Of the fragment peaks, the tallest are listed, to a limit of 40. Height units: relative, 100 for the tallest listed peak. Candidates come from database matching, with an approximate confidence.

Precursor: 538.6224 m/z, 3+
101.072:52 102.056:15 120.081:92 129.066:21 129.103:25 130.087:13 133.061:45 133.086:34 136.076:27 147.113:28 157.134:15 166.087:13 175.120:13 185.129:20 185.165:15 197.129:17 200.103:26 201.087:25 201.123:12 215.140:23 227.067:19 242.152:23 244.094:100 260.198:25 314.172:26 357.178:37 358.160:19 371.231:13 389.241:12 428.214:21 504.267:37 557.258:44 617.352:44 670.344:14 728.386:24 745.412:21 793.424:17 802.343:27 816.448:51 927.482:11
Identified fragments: 147.11 y1+ +K | 260.20 y2+ +L | 389.24 y3+ +E | 504.27 y4+ +D | 617.35 y5+ +I | 745.41 y6+ +Q | 816.45 y7+ +A | 244.09 b2+ +DQ | 357.18 b3+ +I | 428.21 b4+ +A | 557.26 b5+ +E | 670.34 b6+ +L | 129.10 y1-H2O+ | 130.09 y1-NH3+ | 371.23 y3-H2O+ | 728.39 y6-NH3+ | 927.48 y8-NH3+ | 227.07 b2-NH3+ | 157.13 internal-IA-CO | 185.13 internal-IA | 200.10 internal-QA | 201.09 internal-AE | 242.15 internal-QI | 314.17 internal-IAE | 358.16 internal-IDE | 101.07 imm(Q) | 102.06 imm(E)
Proposed peptides:
1. DQIAELQAQIDELK: very high
PTMs: none; Formula: C69H116N18O26; Monoisotopic mass: 1612.8308 Da; Precursor mass error: +9.0 ppm; Bond coverage: 12 of 13; From protein: Myosin-10 (MYH10, P35580); Residues: 1069-1082; Species: Homo sapiens; Cleavage: one end was not made by the enzyme

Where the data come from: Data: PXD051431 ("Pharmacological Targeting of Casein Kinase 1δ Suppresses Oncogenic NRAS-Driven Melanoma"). organism=Homo sapiens. Sample conditions: strain: SK-MEL-103; material: cells; treatment: bait: FLAG-S-NRAS Q61R; extract: tandem affinity purification (anti-FLAG then S-protein). Cleavage enzyme: trypsin. Run on Q Exactive, fragmented with HCD.